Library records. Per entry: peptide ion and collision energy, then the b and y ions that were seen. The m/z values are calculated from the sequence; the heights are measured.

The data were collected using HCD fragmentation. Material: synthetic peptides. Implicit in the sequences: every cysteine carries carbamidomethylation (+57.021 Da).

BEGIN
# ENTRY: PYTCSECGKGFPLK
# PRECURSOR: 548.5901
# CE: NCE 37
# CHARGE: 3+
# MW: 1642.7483
m/z	Int.	Ion
147.113	100	y1
260.197	27	y2
261.123	59	b2
345.221	2	y6 2+
357.250	97	y3
362.171	20	b3
453.747	7	y8 2+
504.318	13	y4
522.202	3	b4
561.340	35	y5
561.784	4	y10 2+
570.726	14	b10 2+
609.234	7	b5
641.800	17	y11 2+
644.260	3	b11 2+
689.434	11	y6
692.323	11	y12 2+
746.456	21	y7
773.855	5	y13 2+
906.487	27	y8
1035.529	12	y9
1122.561	35	y10
1140.445	2	b10
1282.592	8	y11
END

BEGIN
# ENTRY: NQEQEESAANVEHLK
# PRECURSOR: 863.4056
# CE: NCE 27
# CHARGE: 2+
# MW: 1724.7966
m/z	Int.	Ion
243.109	100	b2
260.197	12	y2
372.151	62	b3
397.256	38	y3
500.210	38	b4
526.298	50	y4
625.367	25	y5
629.253	38	b5
739.410	38	y6
742.355	50	y13 2+
758.295	25	b6
806.384	25	y14 2+
810.447	62	y7
881.484	38	y8
968.516	100	y9
1097.559	75	y10
1226.601	75	y11
1354.660	62	y12
1483.702	38	y13
END

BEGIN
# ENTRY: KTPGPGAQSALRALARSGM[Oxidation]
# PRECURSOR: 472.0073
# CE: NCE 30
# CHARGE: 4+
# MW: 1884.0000
m/z	Int.	Ion
166.053	3	y1
230.150	9	b2
269.653	7	b6 2+
305.171	9	b7 2+
310.107	1	y3
369.201	2	b8 2+
384.224	20	b4
426.231	1	y12 3+
439.237	3	y8 2+
495.779	11	y9 2+
501.268	11	y15 3+
520.275	7	y16 3+
531.298	25	y10 2+
537.245	5	y5
538.298	20	b6
552.626	15	y17 3+
574.814	100	y11 2+
586.309	2	y18 3+
609.336	11	b7
638.843	47	y12 2+
650.329	1	y6
674.362	8	y13 2+
702.872	18	y14 2+
721.366	1	y7
737.394	2	b8
751.399	3	y15 2+
779.910	4	y16 2+
END

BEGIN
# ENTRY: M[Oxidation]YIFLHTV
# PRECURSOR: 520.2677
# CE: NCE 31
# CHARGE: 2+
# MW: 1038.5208
m/z	Int.	Ion
110.071	100	imm. H
118.086	44	y1
219.134	60	y2
311.106	77	b2
356.193	89	y3
424.190	73	b3
469.277	43	y4
616.345	98	y5
729.429	55	y6
821.401	18	b6
892.493	18	y7
END

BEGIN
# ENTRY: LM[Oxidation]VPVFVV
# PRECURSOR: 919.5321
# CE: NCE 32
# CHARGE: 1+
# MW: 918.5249
m/z	Int.	Ion
217.155	4	y2
261.127	100	b2
360.195	65	b3
364.223	13	y3
457.248	14	b4
556.316	17	b5
560.344	65	y5
659.413	15	y6
703.385	44	b6
802.453	13	b7
END

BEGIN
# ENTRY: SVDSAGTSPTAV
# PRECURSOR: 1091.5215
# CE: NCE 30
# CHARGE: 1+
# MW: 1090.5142
m/z	Int.	Ion
290.171	6	y3
302.135	9	b3
387.224	100	y4
389.167	10	b4
460.204	8	b5
474.256	41	y5
517.225	11	b6
618.273	10	b7
705.305	14	b8
END

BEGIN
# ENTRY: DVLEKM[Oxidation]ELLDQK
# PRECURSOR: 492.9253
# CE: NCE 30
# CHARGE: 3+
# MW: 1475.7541
m/z	Int.	Ion
147.113	16	y1
215.103	47	b2
275.171	42	y2
328.187	4	b3
390.198	24	y3
503.282	38	y4
510.773	36	y8 2+
575.295	24	y9 2+
616.366	11	y5
631.837	100	y10 2+
745.409	13	y6
861.402	11	b7
892.444	20	y7
1020.539	9	y8
END

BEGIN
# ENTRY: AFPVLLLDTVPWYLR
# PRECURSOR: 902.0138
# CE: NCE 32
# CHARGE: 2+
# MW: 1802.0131
m/z	Int.	Ion
175.119	16	y1
219.113	13	b2
288.203	6	y2
316.166	26	b3
415.234	16	b4
451.266	5	y3
528.318	21	b5
637.346	3	y4
641.402	17	b6
734.398	83	y5
754.486	4	b7
792.961	3	y13 2+
833.467	26	y6
934.515	67	y7
1049.542	86	y8
1162.625	100	y9
1275.710	73	y10
1388.794	50	y11
1487.862	10	y12
1584.915	10	y13
END

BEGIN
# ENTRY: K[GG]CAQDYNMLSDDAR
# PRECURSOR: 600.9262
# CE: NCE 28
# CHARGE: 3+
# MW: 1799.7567
m/z	Int.	Ion
175.119	3	y1
246.156	23	y2
301.639	1	b4 2+
338.667	3	y6 2+
359.153	2	b5 2+
361.183	7	y3
403.176	5	b2
404.187	2	y7 2+
440.685	2	b6 2+
474.213	4	b3
476.210	12	y4
497.706	12	b7 2+
563.242	100	y5
602.271	7	b4
676.326	61	y6
717.298	21	b5
807.367	23	y7
880.362	13	b6
921.409	13	y8
994.405	27	b7
1125.445	11	b8
END

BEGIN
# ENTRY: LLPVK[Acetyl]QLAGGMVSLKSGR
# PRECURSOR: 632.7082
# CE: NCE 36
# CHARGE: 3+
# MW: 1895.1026
m/z	Int.	Ion
175.119	9	y1
227.175	30	b2
232.140	8	y2
319.172	34	y3
324.195	24	y6 2+
373.730	12	y7 2+
447.267	40	y4
496.271	31	y10 2+
531.790	22	y11 2+
560.352	25	y5
588.332	26	y12 2+
647.383	100	y6
652.361	12	y13 2+
737.414	48	y14 2+
746.452	40	y7
786.948	11	y15 2+
835.475	39	y16 2+
934.514	11	y9
991.535	85	y10
1062.572	69	y11
1175.656	63	y12
1303.715	24	y13
END